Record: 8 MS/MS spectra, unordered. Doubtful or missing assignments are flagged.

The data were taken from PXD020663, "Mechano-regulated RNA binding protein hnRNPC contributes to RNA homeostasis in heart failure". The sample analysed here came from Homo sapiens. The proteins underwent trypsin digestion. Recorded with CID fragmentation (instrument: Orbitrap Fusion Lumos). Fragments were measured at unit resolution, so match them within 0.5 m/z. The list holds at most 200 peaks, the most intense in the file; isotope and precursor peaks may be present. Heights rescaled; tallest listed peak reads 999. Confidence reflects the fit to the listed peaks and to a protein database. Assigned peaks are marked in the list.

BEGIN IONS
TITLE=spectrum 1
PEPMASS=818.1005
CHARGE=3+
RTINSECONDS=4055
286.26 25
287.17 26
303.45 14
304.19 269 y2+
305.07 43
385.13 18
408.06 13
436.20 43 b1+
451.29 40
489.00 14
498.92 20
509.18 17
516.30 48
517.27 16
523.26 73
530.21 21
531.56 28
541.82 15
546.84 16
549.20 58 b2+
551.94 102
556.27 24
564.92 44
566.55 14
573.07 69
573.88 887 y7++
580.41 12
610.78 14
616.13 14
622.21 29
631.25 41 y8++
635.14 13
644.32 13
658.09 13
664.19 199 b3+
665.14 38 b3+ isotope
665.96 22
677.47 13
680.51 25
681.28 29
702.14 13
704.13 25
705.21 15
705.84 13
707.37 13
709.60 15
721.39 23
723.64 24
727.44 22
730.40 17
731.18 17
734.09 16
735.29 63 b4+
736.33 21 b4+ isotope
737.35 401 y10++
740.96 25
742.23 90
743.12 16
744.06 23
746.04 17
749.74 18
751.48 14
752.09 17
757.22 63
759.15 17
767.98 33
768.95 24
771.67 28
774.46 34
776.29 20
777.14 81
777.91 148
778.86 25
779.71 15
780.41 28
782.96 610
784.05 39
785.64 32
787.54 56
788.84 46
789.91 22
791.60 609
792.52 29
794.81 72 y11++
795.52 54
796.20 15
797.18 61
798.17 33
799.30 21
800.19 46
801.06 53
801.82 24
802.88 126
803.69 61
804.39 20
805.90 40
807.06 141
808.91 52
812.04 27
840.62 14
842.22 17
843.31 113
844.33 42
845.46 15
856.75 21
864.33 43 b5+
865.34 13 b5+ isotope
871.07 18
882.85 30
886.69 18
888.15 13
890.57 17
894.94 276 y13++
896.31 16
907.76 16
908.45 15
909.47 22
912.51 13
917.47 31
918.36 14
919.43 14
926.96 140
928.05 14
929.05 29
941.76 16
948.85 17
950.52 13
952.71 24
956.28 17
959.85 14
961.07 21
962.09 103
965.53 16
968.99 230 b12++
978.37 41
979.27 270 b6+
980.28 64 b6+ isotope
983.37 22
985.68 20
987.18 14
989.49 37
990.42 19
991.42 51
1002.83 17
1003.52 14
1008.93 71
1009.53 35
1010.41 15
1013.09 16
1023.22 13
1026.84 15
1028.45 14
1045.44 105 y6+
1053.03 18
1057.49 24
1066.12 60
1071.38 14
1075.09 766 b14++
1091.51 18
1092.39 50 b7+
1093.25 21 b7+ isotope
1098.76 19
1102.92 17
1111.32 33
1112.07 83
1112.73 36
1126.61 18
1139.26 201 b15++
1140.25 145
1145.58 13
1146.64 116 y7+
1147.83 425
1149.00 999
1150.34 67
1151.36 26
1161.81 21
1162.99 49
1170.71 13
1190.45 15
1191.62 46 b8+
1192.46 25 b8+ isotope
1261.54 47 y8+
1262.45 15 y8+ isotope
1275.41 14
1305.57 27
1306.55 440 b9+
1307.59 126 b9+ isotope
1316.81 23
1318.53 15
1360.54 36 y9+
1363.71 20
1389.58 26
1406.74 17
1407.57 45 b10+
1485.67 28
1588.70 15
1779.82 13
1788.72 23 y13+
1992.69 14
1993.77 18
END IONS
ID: [TMTpro]-MLDAEDIVN[Deamidated]TPK[TMTpro]PDER
ID confidence: secure
Monoisotopic mass: 2451.2812 Da; Precursor error: -0.6 ppm; Species: Homo sapiens; Measured neutral mass: 2451.280 Da

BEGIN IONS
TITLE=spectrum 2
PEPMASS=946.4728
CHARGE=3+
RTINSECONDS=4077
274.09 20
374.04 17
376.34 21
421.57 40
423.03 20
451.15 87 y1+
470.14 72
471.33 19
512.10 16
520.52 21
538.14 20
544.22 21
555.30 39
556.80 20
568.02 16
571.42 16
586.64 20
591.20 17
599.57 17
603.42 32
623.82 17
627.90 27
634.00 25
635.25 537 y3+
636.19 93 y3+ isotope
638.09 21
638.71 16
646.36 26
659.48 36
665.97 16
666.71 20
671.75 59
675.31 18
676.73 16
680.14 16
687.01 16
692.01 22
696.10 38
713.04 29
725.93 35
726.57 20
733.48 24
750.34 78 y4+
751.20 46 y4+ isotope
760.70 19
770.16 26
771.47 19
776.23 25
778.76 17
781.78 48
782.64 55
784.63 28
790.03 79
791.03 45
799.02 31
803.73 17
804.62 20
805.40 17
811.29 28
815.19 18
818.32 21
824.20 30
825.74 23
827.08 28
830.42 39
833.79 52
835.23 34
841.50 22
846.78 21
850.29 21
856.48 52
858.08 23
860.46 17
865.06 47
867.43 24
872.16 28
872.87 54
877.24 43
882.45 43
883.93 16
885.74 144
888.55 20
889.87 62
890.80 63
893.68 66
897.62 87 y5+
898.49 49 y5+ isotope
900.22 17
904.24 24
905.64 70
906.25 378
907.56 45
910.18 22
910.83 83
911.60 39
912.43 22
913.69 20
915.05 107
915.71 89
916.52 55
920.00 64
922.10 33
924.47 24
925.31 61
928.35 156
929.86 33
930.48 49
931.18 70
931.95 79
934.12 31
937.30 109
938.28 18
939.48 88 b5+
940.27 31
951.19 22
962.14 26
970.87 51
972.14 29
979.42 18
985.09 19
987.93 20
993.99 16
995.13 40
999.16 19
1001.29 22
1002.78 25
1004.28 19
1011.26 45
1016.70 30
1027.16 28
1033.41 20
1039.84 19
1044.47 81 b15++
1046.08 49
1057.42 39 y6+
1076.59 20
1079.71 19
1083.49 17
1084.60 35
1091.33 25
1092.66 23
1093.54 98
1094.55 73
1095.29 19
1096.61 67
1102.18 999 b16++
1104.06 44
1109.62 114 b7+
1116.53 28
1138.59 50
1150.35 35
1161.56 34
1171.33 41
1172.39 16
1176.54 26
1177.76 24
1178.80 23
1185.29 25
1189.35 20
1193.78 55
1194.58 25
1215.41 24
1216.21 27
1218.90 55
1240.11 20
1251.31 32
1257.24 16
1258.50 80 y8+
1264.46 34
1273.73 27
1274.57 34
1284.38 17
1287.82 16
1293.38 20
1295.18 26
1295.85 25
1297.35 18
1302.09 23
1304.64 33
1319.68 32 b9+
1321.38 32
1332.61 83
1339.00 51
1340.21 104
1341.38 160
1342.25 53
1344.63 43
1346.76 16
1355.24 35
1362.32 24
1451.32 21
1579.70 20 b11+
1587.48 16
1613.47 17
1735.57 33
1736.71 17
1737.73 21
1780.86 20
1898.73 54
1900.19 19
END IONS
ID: [TMTpro]-YREAN[Deamidated]GLPIMESNC[Carbamidomethyl]FDPSK[TMTpro]
ID confidence: probable
Monoisotopic mass: 2836.4021 Da; Precursor error: -1.9 ppm; Species: Homo sapiens; Measured neutral mass: 2836.397 Da

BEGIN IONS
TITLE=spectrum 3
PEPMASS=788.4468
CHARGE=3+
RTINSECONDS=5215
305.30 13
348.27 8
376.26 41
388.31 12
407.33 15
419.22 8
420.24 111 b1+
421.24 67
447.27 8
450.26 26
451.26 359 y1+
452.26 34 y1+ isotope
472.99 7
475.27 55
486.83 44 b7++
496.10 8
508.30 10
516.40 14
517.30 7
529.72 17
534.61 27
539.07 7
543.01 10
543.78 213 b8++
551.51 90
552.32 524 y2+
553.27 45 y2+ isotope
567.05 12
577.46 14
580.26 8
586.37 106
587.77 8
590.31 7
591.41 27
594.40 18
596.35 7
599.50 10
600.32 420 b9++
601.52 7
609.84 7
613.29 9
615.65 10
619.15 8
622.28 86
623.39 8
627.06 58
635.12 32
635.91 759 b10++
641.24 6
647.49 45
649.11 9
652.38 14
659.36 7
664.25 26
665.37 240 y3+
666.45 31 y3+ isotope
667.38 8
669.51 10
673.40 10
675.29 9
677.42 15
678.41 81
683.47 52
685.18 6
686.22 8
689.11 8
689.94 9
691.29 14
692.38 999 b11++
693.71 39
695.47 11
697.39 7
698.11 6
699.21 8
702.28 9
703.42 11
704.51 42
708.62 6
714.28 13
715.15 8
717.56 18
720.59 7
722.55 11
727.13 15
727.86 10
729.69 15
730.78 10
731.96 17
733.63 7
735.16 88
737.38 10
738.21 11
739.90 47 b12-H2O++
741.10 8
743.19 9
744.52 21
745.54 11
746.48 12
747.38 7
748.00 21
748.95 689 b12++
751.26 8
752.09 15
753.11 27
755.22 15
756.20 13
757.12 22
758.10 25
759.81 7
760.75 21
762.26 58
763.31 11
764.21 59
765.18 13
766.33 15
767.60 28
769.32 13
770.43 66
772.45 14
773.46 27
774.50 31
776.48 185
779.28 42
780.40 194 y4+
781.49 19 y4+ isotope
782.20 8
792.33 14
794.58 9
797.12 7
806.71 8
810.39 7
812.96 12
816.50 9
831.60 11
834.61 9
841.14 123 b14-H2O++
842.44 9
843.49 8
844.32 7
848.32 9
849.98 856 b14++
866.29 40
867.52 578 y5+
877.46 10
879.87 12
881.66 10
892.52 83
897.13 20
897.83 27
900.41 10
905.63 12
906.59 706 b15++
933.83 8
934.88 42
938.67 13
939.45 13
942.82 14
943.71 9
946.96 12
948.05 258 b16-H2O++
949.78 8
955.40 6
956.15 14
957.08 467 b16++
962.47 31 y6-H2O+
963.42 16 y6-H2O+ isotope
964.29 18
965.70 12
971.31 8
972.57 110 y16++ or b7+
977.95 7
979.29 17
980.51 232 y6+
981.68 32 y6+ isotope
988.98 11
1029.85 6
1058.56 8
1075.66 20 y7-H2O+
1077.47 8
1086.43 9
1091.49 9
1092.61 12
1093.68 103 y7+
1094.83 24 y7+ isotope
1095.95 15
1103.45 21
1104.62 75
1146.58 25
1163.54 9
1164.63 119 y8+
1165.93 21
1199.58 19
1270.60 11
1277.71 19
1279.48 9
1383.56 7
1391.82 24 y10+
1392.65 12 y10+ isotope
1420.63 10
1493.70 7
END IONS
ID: [TMTpro]-N[Deamidated]GGLGHMNIALLSDLTK[TMTpro]
ID confidence: secure
Monoisotopic mass: 2362.3176 Da; Precursor error: +0.4 ppm; Species: Homo sapiens; Measured neutral mass: 2362.319 Da

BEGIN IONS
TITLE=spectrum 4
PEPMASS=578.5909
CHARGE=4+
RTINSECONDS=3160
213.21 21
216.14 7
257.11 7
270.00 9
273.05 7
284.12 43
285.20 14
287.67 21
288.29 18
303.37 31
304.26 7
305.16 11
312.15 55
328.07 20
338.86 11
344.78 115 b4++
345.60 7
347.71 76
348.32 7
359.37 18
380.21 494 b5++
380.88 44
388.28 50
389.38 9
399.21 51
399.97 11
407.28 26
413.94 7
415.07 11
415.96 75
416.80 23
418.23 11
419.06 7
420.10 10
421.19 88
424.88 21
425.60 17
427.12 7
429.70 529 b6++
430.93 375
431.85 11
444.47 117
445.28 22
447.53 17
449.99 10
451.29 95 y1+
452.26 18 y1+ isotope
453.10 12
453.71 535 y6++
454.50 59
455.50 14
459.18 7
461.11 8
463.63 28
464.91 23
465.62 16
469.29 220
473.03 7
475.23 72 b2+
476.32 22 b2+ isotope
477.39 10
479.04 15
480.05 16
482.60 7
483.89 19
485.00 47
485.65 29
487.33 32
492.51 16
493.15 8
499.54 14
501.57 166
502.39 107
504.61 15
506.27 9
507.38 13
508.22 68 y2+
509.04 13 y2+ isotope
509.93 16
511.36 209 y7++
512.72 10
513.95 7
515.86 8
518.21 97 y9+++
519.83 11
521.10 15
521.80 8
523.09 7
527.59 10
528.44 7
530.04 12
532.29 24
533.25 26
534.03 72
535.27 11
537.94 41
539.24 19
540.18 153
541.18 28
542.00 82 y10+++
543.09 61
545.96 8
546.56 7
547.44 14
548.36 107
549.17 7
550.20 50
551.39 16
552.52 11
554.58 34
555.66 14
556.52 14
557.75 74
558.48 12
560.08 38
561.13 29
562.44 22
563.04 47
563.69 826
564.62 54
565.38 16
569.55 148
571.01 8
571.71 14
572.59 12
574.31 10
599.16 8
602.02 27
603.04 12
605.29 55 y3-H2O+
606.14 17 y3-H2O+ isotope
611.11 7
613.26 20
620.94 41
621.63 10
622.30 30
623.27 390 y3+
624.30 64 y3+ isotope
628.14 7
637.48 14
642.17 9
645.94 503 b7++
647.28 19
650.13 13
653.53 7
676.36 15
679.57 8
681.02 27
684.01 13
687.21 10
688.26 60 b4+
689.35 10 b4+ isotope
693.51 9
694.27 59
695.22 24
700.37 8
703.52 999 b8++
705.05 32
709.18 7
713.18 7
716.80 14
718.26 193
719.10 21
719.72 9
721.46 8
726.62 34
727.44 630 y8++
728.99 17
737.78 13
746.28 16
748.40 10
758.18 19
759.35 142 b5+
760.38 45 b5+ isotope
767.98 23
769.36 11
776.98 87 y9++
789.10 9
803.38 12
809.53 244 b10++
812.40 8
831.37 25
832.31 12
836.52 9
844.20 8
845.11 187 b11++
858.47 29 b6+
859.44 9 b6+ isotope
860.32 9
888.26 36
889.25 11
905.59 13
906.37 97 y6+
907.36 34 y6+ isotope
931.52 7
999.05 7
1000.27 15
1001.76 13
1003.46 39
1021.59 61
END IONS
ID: [TMTpro]-GIVNAVK[TMTpro]DPDAN[Deamidated]GK[TMTpro]
ID confidence: secure
Monoisotopic mass: 2310.3365 Da; Precursor error: -0.9 ppm; Species: Homo sapiens; Measured neutral mass: 2310.334 Da

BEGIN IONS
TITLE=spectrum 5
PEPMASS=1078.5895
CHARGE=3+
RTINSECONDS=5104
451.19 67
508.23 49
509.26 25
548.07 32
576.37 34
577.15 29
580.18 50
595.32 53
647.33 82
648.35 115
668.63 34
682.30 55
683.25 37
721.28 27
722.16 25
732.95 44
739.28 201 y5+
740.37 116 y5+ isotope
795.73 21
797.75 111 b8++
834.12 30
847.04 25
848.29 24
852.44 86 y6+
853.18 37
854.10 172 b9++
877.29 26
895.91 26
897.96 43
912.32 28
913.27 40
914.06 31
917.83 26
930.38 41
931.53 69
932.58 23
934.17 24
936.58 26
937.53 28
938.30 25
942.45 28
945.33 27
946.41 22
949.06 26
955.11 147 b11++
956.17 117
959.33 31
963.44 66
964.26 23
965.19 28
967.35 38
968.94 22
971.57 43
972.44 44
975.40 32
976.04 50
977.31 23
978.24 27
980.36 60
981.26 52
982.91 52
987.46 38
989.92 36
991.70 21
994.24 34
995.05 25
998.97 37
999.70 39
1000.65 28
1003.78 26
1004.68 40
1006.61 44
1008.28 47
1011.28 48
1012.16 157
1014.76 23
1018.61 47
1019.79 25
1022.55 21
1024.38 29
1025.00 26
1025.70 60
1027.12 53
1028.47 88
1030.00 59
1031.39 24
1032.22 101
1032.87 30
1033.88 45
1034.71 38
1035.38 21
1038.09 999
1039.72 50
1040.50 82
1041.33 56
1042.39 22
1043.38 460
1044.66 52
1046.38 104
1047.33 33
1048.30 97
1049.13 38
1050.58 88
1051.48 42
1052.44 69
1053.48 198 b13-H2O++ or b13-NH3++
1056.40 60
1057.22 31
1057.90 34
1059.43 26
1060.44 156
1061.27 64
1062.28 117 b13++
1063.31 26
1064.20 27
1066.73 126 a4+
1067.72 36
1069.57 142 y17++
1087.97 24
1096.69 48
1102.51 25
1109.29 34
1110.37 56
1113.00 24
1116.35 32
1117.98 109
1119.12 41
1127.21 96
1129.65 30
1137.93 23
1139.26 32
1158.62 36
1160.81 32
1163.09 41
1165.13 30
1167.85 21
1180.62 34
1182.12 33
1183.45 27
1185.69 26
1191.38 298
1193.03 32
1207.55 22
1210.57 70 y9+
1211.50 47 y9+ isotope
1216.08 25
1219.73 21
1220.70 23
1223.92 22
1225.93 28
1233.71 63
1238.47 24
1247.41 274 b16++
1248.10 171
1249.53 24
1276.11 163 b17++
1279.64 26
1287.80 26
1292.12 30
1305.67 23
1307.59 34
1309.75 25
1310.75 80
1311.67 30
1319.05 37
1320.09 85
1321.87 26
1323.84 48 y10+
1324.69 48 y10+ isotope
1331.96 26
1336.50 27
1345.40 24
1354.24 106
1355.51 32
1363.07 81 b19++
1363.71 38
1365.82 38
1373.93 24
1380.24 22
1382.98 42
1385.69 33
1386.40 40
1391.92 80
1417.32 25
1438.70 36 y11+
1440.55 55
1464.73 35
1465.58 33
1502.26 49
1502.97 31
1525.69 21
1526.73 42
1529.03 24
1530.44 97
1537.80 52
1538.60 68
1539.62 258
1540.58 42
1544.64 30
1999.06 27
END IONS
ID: [TMTpro]-ENK[TMTpro]NLQEEISDLTEQLGSSGK[TMTpro] at M+2
ID confidence: uncertain
Competing matches: [TMTpro]-ENK[TMTpro]N[Deamidated]LQEEISDLTEQLGSSGK[TMTpro] at M+1 - outside chance; [TMTpro]-EN[Deamidated]K[TMTpro]NLQEEISDLTEQLGSSGK[TMTpro] at M+1 - outside chance; [TMTpro]-ENK[TMTpro]NLQEEISDLTEQ[Deamidated]LGSSGK[TMTpro] at M+1 - outside chance
The extra dalton could be deamidation or an isotope peak.
Species: Homo sapiens; Measured neutral mass: 3232.747 Da (M+2 peak)

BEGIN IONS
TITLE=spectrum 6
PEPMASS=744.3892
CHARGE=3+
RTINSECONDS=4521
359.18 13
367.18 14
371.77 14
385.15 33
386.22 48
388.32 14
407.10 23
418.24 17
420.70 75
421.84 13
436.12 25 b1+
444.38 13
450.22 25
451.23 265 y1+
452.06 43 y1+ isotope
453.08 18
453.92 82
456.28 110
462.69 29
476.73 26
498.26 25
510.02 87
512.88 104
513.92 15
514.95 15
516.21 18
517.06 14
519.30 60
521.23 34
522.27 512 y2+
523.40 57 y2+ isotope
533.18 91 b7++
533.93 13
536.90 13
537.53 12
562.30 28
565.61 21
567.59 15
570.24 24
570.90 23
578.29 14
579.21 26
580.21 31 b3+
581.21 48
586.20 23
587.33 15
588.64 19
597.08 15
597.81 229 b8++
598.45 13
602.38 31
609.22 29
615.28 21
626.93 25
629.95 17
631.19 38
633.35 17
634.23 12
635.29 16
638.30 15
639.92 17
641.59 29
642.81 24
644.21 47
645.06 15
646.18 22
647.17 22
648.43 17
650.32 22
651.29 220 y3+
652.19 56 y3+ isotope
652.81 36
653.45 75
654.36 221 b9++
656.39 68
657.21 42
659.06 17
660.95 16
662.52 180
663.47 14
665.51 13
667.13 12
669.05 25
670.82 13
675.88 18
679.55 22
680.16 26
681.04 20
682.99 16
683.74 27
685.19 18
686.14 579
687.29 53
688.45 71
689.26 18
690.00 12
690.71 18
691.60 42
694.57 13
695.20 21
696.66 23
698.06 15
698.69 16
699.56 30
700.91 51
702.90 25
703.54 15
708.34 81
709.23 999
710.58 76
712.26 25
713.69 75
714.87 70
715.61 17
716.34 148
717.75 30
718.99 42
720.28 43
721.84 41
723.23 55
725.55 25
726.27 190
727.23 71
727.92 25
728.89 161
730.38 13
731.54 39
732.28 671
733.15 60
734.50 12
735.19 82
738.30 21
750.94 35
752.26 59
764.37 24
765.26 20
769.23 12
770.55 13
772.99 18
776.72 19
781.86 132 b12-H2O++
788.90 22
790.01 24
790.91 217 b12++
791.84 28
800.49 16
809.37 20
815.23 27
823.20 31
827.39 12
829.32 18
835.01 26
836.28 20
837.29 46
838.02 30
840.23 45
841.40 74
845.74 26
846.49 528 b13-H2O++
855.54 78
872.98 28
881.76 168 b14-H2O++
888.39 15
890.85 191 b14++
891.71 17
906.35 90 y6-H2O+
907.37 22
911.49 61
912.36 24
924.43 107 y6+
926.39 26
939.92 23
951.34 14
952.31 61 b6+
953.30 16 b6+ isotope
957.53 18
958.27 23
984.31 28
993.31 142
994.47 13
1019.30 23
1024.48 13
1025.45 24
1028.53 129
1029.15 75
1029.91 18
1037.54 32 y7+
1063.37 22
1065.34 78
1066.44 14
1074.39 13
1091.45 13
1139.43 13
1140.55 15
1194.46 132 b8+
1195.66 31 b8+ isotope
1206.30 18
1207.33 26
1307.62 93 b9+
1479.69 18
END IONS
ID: [TMTpro]-MSGGWELELN[Deamidated]GTEAK[TMTpro]
ID confidence: secure
Monoisotopic mass: 2230.1437 Da; Precursor error: +0.9 ppm; Species: Homo sapiens; Measured neutral mass: 2230.146 Da

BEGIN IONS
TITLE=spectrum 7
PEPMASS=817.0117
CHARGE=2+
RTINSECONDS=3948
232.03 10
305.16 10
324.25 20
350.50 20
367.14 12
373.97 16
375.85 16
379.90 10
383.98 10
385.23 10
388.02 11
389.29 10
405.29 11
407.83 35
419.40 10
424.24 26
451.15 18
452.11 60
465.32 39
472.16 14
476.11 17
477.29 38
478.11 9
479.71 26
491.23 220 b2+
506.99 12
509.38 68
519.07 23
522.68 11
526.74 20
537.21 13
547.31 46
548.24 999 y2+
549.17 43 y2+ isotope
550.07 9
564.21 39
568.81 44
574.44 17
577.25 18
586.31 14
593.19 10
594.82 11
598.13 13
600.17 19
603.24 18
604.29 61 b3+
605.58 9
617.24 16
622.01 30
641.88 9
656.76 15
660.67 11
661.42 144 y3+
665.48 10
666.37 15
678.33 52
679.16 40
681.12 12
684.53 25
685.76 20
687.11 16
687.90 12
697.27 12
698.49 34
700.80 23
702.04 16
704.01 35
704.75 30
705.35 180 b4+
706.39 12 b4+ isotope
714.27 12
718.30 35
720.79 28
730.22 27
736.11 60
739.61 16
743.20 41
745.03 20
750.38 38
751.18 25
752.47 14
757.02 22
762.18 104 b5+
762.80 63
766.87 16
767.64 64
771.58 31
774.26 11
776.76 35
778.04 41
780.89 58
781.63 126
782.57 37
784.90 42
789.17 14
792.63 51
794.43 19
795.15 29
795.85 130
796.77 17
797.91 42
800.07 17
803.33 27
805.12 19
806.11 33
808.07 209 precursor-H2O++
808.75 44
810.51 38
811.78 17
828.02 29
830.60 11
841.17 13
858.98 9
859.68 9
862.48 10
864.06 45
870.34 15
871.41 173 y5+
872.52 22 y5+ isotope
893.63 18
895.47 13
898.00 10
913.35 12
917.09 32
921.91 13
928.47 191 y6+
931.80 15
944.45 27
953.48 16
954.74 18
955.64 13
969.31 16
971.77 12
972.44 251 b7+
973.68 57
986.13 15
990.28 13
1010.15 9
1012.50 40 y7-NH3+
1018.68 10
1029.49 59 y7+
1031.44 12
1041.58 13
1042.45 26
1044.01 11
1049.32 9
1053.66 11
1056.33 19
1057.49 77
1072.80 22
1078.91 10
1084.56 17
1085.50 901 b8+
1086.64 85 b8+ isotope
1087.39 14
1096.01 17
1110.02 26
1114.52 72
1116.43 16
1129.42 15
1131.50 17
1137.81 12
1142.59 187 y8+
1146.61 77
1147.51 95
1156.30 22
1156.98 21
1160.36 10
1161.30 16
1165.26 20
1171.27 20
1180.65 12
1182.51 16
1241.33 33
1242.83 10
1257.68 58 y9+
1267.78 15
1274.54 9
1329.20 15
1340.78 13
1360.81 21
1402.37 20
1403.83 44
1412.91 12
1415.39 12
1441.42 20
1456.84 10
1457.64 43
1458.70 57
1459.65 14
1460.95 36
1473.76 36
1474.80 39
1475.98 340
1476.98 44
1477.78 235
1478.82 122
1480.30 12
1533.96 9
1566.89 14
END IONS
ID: [TMTpro]-ADLTGPIIPK[TMTpro]
ID confidence: secure
Monoisotopic mass: 1632.0107 Da; Precursor error: -1.2 ppm; Species: Homo sapiens; Measured neutral mass: 1632.009 Da

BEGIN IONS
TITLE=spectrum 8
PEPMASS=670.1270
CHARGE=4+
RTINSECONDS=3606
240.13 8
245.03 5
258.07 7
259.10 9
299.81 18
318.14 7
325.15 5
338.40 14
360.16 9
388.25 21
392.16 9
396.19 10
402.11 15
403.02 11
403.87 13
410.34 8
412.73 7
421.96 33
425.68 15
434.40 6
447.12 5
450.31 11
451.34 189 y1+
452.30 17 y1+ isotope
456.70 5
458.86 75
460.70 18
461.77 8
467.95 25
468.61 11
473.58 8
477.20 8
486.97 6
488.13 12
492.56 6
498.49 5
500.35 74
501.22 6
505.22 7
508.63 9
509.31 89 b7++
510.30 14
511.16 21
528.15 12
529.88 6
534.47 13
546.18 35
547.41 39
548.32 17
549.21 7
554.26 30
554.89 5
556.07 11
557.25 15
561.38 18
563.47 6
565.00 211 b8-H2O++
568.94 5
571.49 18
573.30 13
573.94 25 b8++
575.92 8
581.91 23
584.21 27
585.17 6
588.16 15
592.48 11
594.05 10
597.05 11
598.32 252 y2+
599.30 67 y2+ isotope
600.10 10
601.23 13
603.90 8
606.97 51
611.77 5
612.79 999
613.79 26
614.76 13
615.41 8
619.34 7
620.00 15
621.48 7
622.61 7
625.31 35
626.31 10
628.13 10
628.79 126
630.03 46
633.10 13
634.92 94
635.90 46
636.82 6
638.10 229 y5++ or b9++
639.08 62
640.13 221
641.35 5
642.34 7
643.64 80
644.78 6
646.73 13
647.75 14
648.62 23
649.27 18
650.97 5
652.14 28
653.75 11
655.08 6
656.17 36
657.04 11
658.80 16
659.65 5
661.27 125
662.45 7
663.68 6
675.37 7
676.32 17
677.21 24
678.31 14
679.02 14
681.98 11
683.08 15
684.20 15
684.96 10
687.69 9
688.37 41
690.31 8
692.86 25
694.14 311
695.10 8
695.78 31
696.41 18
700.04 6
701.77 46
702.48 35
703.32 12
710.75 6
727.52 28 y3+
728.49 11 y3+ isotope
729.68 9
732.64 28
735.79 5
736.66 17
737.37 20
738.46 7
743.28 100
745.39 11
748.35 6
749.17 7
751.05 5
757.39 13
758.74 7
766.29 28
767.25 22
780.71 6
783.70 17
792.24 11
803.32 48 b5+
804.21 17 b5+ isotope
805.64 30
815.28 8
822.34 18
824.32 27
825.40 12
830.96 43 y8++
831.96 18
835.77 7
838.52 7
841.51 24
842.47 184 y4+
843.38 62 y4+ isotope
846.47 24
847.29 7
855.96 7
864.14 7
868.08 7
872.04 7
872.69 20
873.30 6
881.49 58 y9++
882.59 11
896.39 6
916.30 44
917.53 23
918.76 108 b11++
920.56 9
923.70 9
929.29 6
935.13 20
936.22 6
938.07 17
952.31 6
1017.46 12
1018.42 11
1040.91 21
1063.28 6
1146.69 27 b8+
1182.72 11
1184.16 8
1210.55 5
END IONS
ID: [TMTpro]-AAVEQLTEEQK[TMTpro]N[Deamidated]EFK[TMTpro]
ID confidence: probable
Competing matches: [TMTpro]-AAVEQLTEEQ[Deamidated]K[TMTpro]NEFK[TMTpro] - outside chance
The site of the modification is ambiguous.
Monoisotopic mass: 2676.4792 Da; Precursor error: -0.1 ppm; Species: Homo sapiens; Measured neutral mass: 2676.479 Da